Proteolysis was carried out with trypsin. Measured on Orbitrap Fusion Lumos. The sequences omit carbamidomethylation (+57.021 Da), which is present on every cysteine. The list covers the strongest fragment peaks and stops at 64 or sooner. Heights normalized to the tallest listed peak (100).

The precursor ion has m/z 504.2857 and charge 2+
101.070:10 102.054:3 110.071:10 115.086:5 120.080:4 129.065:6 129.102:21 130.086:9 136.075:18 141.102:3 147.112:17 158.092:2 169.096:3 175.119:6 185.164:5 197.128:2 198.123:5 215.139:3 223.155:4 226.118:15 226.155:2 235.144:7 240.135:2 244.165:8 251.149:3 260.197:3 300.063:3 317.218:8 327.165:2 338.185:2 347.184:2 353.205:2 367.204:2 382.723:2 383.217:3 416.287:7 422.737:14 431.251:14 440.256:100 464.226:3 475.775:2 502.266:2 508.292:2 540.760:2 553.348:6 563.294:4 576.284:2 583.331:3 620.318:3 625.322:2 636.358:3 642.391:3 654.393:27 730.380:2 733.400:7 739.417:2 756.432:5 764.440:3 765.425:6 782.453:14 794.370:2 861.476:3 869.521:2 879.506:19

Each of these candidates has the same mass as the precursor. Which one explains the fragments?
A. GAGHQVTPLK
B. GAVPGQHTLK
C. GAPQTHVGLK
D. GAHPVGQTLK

Candidate C, GAPQTHVGLK. A count of matched b and y ions gives 6 for A, 6 for B, 12 for C and 6 for D.

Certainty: very high
Fragment assignments:
440.256  y_8++
654.393  y_6+
129.102  y_1-H2O+
879.506  y_8+
147.112  y_1+
226.118  b_3+
431.251  y_8-H2O++
782.453  y_7+
101.070  a_2+
110.071  Imm-H
130.086  y_1-NH3+
317.218  y_3+
416.287  y_4+
129.065  b_2+
765.425  y_7-NH3+
553.348  y_5+
198.123  a_3+
563.294  PQTHV internal
169.096  AP internal
464.226  PQTH internal
764.440  y_7-H2O+
141.102  AP-CO internal
620.318  PQTHVG internal
260.197  y_2+
383.217  y_7-NH3++
382.723  y_7-H2O++
338.185  THV internal
327.165  PQT internal
475.775  y_9++